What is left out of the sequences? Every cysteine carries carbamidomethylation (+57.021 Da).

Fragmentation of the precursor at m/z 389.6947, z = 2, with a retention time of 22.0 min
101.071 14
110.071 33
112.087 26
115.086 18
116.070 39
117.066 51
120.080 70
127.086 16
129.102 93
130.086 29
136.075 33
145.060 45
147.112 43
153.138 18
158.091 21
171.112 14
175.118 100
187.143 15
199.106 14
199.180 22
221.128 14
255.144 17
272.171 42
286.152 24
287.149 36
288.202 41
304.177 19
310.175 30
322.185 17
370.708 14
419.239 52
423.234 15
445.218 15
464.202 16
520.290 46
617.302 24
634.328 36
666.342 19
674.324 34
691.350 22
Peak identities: 116.07 (y1 +P); 272.17 (y2 +R); 419.24 (y3 +F); 520.29 (y4 +T); 634.33 (y5 +N); 691.35 (y6 +G); 145.06 (b2 +SG); 255.14 (y2-NH3); 617.30 (y5-NH3); 674.32 (y6-NH3); 117.07 (a2); 112.09 (imm(R-NH3)); 120.08 (imm(F))
Candidate: SGNTFRP, high
Molecular formula: C33H51N11O11; Monoisotopic mass: 777.3770 Da; Error: -2.7 ppm; Bond coverage: 6 of 6; Order not shown by the fragments: none

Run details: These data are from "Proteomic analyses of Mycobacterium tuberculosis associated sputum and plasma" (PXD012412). Species in the dataset: Mycobacterium tuberculosis and Homo sapiens. Proteomic survey of sputum and blood plasma from people with active tuberculosis, latent tuberculosis and healthy individuals, aiming to find biomarkers that distinguish infection outcomes. Sample conditions: extract: FASP tryptic digest. Digestion of the proteins employed trypsin. Note that the data were acquired on Q Exactive with HCD fragmentation.